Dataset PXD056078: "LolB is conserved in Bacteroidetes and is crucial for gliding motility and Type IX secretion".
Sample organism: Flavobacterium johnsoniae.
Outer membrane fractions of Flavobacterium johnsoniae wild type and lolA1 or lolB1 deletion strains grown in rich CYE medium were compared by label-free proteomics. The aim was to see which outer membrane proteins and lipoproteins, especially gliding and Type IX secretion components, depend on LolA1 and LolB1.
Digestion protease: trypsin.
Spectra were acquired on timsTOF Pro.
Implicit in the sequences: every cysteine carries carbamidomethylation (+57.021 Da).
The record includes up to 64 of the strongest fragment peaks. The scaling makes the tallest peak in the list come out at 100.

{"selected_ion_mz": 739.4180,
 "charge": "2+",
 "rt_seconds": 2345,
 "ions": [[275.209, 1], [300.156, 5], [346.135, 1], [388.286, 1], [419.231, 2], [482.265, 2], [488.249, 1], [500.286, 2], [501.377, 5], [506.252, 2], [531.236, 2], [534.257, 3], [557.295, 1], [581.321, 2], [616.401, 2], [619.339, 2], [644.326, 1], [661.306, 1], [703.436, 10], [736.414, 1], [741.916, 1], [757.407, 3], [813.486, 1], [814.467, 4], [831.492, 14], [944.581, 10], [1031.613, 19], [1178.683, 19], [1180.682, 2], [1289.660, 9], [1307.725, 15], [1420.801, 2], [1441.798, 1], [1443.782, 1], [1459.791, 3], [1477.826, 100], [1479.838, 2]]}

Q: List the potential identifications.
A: GLEFSLQSDIIKK (confident)

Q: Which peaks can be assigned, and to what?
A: 275.21 is y2 | 501.38 is y4 | 616.40 is y5 | 703.44 is y6 | 831.49 is y7 | 944.58 is y8 | 1031.61 is y9 | 1178.68 is y10 | 1307.73 is y11 | 1420.80 is y12 | 300.16 is b3 | 534.26 is b5 | 813.49 is y7-H2O | 814.47 is y7-NH3 | 1477.83 is parent

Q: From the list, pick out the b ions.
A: b3 and b5.